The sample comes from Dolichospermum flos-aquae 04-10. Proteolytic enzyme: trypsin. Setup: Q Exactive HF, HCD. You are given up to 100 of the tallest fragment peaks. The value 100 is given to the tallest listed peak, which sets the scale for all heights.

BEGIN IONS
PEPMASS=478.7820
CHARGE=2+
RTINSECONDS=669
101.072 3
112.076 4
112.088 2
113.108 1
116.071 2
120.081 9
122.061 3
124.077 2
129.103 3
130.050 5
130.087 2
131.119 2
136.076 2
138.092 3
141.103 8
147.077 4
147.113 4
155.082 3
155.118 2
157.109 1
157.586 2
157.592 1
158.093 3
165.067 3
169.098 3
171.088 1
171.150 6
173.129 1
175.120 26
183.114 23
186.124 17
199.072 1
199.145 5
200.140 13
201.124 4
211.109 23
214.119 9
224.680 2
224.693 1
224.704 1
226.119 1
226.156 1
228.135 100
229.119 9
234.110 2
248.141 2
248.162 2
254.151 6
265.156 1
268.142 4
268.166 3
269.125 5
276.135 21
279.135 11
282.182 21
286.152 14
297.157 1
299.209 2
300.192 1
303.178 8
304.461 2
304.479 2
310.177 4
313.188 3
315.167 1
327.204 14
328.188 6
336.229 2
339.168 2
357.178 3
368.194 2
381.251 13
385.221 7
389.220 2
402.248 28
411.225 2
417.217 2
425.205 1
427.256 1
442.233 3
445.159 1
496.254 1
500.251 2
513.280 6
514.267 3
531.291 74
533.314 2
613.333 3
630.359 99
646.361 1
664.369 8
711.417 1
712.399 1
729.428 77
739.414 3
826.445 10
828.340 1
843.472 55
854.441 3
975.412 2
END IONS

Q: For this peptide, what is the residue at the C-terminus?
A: Arginine, written R.

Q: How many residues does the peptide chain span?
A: Residue count: 8.

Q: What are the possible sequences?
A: INVVEVQR
Probability: 99%

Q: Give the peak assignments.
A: 175.12 [y1], 303.18 [y2], 402.25 [y3], 531.29 [y4], 630.36 [y5], 729.43 [y6], 843.47 [y7], 228.14 [b2], 327.20 [b3], 157.11 [y1-H2O], 158.09 [y1-NH3], 286.15 [y2-NH3], 385.22 [y3-NH3], 513.28 [y4-H2O], 514.27 [y4-NH3], 613.33 [y5-NH3], 711.42 [y6-H2O], 712.40 [y6-NH3], 826.45 [y7-NH3], 211.11 [b2-NH3], 310.18 [b3-NH3], 200.14 [a2], 299.21 [a3], 171.15 [int VV-CO], 186.12 [int NV-CO], 199.15 [int VV], 201.12 [int VE-CO], 214.12 [int NV], 229.12 [int VE], 313.19 [int NVV], 328.19 [int VVE], 339.17 [int EVQ-H2O], 357.18 [int EVQ], 427.26 [int VVEV], 442.23 [int NVVE], 101.07 [Imm-Q], 112.09 [Imm-R-NH3]

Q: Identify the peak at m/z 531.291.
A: That peak, m/z 531.291, is y4: the last 4 residues (EVQR), charge 1+.

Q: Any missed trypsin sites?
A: No site was missed.